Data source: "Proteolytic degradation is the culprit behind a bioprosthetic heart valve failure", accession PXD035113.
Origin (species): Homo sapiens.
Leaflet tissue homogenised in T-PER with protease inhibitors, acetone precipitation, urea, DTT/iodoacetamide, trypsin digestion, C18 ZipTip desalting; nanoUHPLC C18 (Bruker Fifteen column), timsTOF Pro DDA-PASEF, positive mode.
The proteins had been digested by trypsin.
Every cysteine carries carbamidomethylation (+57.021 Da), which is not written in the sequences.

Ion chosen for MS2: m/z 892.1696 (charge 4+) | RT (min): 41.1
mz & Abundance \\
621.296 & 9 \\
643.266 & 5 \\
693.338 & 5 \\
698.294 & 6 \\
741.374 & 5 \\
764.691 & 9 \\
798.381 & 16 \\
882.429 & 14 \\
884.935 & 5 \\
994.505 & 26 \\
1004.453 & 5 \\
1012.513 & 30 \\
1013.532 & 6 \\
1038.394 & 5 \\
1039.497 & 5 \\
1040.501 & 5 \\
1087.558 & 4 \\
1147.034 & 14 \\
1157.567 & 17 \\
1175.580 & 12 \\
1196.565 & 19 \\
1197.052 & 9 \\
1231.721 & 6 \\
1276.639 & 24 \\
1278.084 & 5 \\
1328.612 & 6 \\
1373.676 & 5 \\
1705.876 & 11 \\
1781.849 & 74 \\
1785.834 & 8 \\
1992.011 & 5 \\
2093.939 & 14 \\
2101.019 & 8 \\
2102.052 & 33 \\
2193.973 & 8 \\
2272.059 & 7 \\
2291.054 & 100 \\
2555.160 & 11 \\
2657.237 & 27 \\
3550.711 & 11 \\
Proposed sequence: HNVYINGITYTPVSSTN(-nh3)EKDM(ox)YSFLEDMGLK
Confidence: less likely
Close rivals: HNVYINGITYTP(ox)VSSTN(-nh3)EKDMYSFLEDMGLK - less likely
The site of the modification is ambiguous.
Ion assignments (first sequence): b19+ = 2102.05, b9+ = 1012.51, b9-H2O+ = 994.51, b11+ = 1276.64, b10-H2O+ = 1157.57, b7+ = 798.38, y18+ = 2093.94, b10+ = 1175.58, y20-H2O+ = 2272.06, b6+ = 741.37, y9+ M+1 = 1040.50, b12+ = 1373.68, y9+ = 1039.50